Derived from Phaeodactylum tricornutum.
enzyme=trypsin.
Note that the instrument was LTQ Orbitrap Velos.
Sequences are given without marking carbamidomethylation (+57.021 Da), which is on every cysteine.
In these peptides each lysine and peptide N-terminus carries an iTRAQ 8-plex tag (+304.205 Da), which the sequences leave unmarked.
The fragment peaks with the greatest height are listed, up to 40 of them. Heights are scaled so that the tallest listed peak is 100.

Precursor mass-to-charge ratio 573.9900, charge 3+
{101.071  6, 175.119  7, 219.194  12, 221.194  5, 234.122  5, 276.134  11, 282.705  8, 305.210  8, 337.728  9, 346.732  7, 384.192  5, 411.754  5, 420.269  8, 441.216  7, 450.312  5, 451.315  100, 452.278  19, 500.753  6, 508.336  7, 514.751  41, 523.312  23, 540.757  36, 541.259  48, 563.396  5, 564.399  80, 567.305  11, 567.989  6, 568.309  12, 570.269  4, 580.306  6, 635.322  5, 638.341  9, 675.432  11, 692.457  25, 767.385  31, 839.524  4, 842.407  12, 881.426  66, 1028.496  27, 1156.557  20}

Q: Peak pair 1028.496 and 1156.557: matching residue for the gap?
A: A difference of 128.061 is observed; it matches glutamine (Q), residue mass 128.059.

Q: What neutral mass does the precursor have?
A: 1718.948 Da, found by subtracting 1.00728 from the m/z and multiplying the difference by 3.

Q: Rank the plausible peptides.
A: FADENFQLK
Confidence: 99%

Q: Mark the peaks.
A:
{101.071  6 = Q immonium, 175.119  7 = ?, 219.194  12 = ?, 221.194  5 = ?, 234.122  5 = ?, 276.134  11 = int FQ, 282.705  8 = y2 2+, 305.210  8 = whole tag, 337.728  9 = ?, 346.732  7 = y3 2+, 384.192  5 = ?, 411.754  5 = y4-NH3 2+, 420.269  8 = y4 2+, 441.216  7 = ?, 450.312  5 = ?, 451.315  100 = y1, 452.278  19 = b1, 500.753  6 = ?, 508.336  7 = ?, 514.751  41 = ?, 523.312  23 = b2, 540.757  36 = ?, 541.259  48 = ?, 563.396  5 = ?, 564.399  80 = y2, 567.305  11 = ?, 567.989  6 = ?, 568.309  12 = prec-NH3 3+, 570.269  4 = ?, 580.306  6 = ?, 635.322  5 = ?, 638.341  9 = b3, 675.432  11 = y3-NH3, 692.457  25 = y3, 767.385  31 = b4, 839.524  4 = y4, 842.407  12 = ?, 881.426  66 = b5, 1028.496  27 = b6, 1156.557  20 = b7}

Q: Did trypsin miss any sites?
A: Zero missed sites.

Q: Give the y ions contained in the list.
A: y1, y2, y3 and y4.

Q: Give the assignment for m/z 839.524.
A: Peak m/z 839.524 -> y4: the last 4 residues (FQLK), charge 1+.